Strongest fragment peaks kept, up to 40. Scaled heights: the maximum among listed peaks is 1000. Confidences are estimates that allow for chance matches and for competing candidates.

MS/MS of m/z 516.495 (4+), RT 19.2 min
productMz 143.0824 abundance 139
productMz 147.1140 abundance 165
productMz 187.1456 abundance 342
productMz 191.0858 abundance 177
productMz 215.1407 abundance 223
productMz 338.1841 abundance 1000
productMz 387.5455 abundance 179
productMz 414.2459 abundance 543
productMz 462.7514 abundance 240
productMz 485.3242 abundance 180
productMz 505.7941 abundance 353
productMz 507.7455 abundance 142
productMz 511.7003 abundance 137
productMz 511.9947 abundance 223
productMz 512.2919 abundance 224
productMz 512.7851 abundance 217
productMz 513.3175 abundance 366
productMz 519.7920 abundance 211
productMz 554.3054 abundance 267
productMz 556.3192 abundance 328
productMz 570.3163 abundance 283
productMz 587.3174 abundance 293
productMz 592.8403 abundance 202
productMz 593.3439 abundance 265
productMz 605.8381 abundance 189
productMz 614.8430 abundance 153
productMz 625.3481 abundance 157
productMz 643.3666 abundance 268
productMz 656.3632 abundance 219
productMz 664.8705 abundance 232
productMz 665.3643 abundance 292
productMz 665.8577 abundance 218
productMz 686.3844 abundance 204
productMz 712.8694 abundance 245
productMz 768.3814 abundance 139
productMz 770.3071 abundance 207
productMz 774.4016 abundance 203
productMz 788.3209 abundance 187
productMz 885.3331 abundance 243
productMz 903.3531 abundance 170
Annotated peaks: 338.18 is y2 | 387.55 is y9 3+ | 462.75 is y7 2+ | 511.70 is b9-H2O 2+ | 511.99 is parent-H2O 4+ | 770.31 is b7-H2O | 788.32 is b7 | 885.33 is b8-H2O | 903.35 is b8
First choice: EESRGNDDHVTTIRDYR (prob. 0.90)
Chemical formula: C83H131N29O33; Calculated mass: 2061.9464 Da; Measured neutral mass: 2061.951 Da; Stretches of unproven order: E1-D7, H9-V10, T11-D15, Y16-R17

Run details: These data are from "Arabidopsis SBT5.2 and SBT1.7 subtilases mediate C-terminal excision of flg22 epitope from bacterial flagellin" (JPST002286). The digest was prepared with trypsin. The instrument in this experiment was Q Exactive; ions were fragmented by HCD.